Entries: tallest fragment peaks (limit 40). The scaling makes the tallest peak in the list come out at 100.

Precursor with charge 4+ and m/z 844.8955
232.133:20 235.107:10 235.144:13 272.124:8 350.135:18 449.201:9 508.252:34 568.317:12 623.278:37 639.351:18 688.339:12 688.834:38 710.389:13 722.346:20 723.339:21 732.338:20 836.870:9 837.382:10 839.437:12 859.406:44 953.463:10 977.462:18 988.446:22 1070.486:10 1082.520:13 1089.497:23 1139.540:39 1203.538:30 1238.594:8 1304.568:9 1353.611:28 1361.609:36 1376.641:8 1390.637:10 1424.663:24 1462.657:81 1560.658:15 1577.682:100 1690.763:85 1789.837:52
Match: KYLYAAEGGEGVDAYVIDTGTNTEHVDFEGR
How sure: 0.99
Modifications: none
Formula: C148H218N38O53
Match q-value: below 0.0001
Species: Sordaria macrospora
Neutral mass: 3375.553 Da
Order not shown by the fragments: K1-Y4, D13-A14, G20-T21, F28-R31
Peak annotations: 235.11 YA internal, 272.12 AAE internal, 350.14 DAY internal, 449.20 VDAY internal, 508.25 y4+, 568.32 b4+, 623.28 y5+, 639.35 b5+, 710.39 b6+, 722.35 y6+, 836.87 y15-H2O++, 837.38 y15-NH3++, 839.44 b7+, 859.41 y7+, 953.46 b9+, 988.45 y8+, 1082.52 b10+, 1089.50 y9+, 1139.54 b11+, 1203.54 y10+, 1238.59 b12+, 1361.61 y12+, 1424.66 b14+, 1462.66 y13+, 1560.66 y14-NH3+, 1577.68 y14+, 1690.76 y15+, 1789.84 y16+

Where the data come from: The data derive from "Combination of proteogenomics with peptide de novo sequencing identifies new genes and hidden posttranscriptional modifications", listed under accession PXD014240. The sample was taken from Sordaria macrospora. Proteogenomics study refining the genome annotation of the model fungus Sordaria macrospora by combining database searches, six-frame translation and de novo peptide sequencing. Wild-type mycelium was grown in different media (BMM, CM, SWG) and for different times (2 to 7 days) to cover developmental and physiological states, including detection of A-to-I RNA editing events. The sample: strain: R19027 (wild type); genotype: wild type; genome: PRJNA391581; material: mycelium; time: 7 days; medium: BMM liquid medium; method: trypsin digestion, pH 8. Cleaved with trypsin.